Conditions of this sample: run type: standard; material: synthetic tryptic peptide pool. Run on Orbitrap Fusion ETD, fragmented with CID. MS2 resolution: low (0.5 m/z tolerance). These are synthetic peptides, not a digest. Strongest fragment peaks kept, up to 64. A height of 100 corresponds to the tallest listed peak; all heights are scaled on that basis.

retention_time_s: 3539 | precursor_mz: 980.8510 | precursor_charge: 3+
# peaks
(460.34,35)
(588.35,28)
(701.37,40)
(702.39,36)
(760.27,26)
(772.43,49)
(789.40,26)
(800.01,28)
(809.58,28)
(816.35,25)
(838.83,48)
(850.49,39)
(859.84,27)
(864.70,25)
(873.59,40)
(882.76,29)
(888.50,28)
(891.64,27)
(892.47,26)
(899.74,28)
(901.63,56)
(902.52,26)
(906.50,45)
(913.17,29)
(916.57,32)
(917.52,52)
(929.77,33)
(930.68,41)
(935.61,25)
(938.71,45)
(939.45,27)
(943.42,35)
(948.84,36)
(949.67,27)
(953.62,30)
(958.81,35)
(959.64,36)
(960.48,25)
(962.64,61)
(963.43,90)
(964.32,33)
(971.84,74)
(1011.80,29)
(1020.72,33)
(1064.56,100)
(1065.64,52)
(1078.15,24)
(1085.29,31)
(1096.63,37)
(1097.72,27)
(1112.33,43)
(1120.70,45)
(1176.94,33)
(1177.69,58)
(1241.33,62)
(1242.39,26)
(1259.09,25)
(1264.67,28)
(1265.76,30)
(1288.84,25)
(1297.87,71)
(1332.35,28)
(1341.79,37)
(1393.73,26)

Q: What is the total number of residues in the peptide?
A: Residues: 25.

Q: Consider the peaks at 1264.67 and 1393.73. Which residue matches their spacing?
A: A gap of 129.06 fits glutamate (E), residue mass 129.04.

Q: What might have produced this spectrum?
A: QILM(ox)EEKSPSFQLESLYEAIQLSLK
Estimated confidence: 0.99

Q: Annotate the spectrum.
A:
* 460.34 = y(4)+
* 588.35 = y(5)+
* 701.37 = y(6)+
* 760.27 = b(6)+
* 772.43 = y(7)+
* 838.83 = b(14)++
* 888.50 = b(7)+
* 891.64 = y(15)++
* 901.63 = y(8)+
* 902.52 = y(8)+ M+1
* 939.45 = b(16)++
* 1020.72 = b(17)++
* 1064.56 = y(9)+
* 1065.64 = y(9)+ M+1
* 1085.29 = b(18)++
* 1120.70 = b(19)++
* 1176.94 = b(20)++
* 1177.69 = y(10)+
* 1241.33 = b(21)++
* 1264.67 = y(11)+
* 1288.84 = b(22)-H2O++
* 1297.87 = b(22)++
* 1332.35 = b(23)-H2O++
* 1393.73 = y(12)+

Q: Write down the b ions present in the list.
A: b6, b7, b14, b16, b17, b18, b19, b20, b21 and b22.